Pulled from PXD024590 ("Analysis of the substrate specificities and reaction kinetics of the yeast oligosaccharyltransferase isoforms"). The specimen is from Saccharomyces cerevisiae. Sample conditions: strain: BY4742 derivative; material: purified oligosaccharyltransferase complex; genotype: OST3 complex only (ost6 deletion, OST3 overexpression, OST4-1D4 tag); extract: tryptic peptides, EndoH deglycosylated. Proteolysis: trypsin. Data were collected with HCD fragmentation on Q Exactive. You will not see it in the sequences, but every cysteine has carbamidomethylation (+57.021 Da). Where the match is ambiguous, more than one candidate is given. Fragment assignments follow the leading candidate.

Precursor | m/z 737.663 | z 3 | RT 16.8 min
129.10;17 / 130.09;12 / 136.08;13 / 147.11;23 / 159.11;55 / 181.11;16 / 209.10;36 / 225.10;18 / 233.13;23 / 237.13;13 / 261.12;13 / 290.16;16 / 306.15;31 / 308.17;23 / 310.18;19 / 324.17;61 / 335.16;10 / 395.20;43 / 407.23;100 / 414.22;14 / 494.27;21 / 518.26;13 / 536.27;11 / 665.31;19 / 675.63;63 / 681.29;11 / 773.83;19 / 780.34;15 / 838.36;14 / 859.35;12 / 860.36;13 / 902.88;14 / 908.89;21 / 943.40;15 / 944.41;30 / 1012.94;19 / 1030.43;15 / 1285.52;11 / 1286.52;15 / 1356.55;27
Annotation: 129.10 -> y1-H2O, 130.09 -> y1-NH3, 136.08 -> imm Y, 147.11 -> y1, 159.11 -> a2, 181.11 -> internal-HA-CO, 209.10 -> internal-HA, 225.10 -> internal-HS, 233.13 -> internal-PY-CO, 237.13 -> internal-VH, 261.12 -> internal-PY, 306.15 -> b3-H2O, 308.17 -> internal-VHA, 310.18 -> y2, 324.17 -> b3, 395.20 -> b4, 407.23 -> y3, 494.27 -> b5, 518.26 -> y4-H2O, 536.27 -> y4, 665.31 -> y5, 675.63 -> y18+++, 773.83 -> b15++, 780.34 -> y6, 838.36 -> b16++, 859.35 -> y15++, 902.88 -> b17++, 908.89 -> y16++, 943.40 -> y7, 944.41 -> y17++, 1012.94 -> y18++, 1030.43 -> y8, 1285.52 -> y11, 1286.52 -> y11 iso1, 1356.55 -> y12
Possible sequences:
#1 SVHAVHSHAD(-h2o)GTSYDEEPYK, 75%
#2 SVHAVHSHADGT(-h2o)SYDEEPYK, 15%
These differ only in where the modification sits.
Protein: Dolichyl-diphosphooligosaccharide--protein glycosyltransferase subunit WBP1 (WBP1, P33767); Protein positions: 266-285